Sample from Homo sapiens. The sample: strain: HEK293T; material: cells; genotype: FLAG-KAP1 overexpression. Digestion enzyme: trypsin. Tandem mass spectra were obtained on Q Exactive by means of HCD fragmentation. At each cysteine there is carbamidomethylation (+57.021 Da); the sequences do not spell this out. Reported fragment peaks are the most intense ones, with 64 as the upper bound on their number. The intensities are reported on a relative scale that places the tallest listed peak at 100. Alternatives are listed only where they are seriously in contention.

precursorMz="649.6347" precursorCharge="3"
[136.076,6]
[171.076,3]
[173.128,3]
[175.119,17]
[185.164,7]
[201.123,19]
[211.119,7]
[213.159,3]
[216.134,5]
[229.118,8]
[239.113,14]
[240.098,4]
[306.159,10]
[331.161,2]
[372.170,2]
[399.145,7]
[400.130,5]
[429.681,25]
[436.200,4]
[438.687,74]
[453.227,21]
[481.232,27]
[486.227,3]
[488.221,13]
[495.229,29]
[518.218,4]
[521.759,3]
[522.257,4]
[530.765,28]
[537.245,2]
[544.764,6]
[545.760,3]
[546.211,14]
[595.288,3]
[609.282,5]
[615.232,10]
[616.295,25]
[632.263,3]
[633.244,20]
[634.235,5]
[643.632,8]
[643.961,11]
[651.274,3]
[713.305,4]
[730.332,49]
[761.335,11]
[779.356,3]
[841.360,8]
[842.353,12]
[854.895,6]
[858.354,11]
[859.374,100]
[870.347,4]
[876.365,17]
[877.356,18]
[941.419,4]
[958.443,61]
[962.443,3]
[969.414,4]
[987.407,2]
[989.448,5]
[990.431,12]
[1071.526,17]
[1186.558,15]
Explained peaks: 175.119 is y1 +R, 306.159 is y2 +M, 453.227 is y3 +F, 616.295 is y4 +Y, 730.332 is y5 +N, 859.374 is y6 +E, 958.443 is y7 +V, 1071.526 is y8 +I, 1186.558 is y9 +D, 633.244 is b5, 761.335 is b6 +K, 876.365 is b7 +D, 438.687 is b7^2, 989.448 is b8 +I, 495.229 is b8^2, 544.764 is b9^2 +V, 609.282 is b10^2 +E, 436.200 is y3-NH3, 713.305 is y5-NH3, 841.360 is y6-H2O, 842.353 is y6-NH3, 941.419 is y7-NH3, 239.113 is b2-H2O, 240.098 is b2-NH3, 399.145 is b3-H2O, 400.130 is b3-NH3, 546.211 is b4-H2O, 615.232 is b5-H2O, 372.170 is b6-H2O^2, 858.354 is b7-H2O, 429.681 is b7-H2O^2, 486.227 is b8-H2O^2, 643.632 is prec-H2O^3, 643.961 is prec-NH3^3, 185.164 is internal-IV-CO, 201.123 is internal-DI-CO, 213.159 is internal-IV, 229.118 is internal-DI, 136.076 is Y immonium
Suggested sequence: QQCFS(-h2o)KDIVENYFMR
Estimated confidence: 0.65
Could also be: QQCFSKD(-h2o)IVENYFMR [0.10]
The peaks do not settle the modification site.
Observed mass: 1945.882 Da